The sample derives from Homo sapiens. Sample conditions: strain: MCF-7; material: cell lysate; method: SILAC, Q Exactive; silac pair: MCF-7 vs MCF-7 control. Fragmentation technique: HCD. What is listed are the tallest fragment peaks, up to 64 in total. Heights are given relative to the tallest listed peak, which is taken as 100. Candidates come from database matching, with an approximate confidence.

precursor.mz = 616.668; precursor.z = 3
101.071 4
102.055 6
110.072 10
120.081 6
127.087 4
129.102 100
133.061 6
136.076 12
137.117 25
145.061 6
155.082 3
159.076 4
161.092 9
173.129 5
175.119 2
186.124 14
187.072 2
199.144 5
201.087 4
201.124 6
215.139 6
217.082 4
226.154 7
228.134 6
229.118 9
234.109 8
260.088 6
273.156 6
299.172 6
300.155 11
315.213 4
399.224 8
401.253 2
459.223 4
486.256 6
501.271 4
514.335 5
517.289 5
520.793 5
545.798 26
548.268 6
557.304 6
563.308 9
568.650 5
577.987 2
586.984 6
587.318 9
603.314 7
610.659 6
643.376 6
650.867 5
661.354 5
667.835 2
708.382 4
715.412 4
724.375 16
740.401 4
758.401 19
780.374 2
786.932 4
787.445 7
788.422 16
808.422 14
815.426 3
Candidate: SGKKLEDGPKFLKSGDAA 99%
Mods: none
Calculated mass: 1846.9789 Da
Bonds covered: 12 of 17
Neutral mass: 1846.982 Da
Residues whose order the peaks leave open: S1-G2, P9-K10, K13-G15
Marked peaks: 545.80 (y11^2) | 758.40 (b7) | 724.38 (y14^2) | 788.42 (y15^2) | 808.42 (y8) | 161.09 (y2) | 603.31 (y12^2) | 145.06 (b2) | 102.06 (imm(E)) | 486.26 (int(KLED)) | 273.16 (b3) | 120.08 (imm(F)) | 548.27 (y6) | 643.38 (b6) | 260.09 (int(SGD)) | 610.66 (parent-H2O^3) | 514.34 (b5) | 661.35 (y7) | 517.29 (y10^2) | 568.65 (y16^3) | 520.79 (b10^2) | 650.87 (b12^2) | 786.93 (b15^2) | 740.40 (b7-H2O) | 815.43 (b8) | 401.25 (b4) | 667.84 (y13^2)